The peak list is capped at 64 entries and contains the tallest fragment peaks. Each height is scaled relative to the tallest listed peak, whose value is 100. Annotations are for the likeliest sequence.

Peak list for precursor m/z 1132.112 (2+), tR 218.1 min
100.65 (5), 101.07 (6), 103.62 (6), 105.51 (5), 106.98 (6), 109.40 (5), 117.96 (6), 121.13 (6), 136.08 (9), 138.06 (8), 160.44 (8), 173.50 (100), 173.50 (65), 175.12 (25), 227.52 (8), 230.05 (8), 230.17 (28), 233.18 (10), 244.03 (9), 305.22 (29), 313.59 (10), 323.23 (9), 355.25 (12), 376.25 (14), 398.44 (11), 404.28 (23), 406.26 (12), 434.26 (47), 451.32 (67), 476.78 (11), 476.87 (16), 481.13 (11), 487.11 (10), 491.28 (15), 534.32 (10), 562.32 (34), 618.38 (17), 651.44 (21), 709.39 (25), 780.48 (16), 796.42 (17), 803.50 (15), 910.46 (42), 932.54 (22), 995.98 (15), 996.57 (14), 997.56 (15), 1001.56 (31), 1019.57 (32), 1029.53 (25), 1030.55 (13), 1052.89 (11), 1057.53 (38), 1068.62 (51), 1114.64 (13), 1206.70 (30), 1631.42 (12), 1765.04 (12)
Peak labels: y1 at 451.32, y3 at 651.44, y4 at 780.48, y6 at 996.57, y8 at 1206.70, b1 at 434.26, b2 at 491.28, b3 at 562.32, b4 at 709.39, b5 at 796.42, b6 at 910.46, b7 at 1057.53, a1 at 406.26, a3 at 534.32, a7 at 1029.53, whole tag at 305.22, y6 iso1 at 997.56
First choice: (+304.21)-EGAFSNFPISEETVK(+304.21) (confidence 99%)
Chemical formula: C90[13C]14H161N19[15N]4O32
Monoisotopic mass: 2262.2029 Da
Backbone bonds with an ion: 11 of 14
Organism: Mus musculus
Observed mass: 2262.209 Da
Stretches of unproven order: P8-I9, S10-E11, T13-V14

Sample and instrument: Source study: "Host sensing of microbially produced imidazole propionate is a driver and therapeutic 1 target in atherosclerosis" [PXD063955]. The biological source of the sample is Mus musculus. Enzyme used for proteolysis: trypsin. MS instrument: Orbitrap Fusion | fragmentation: HCD.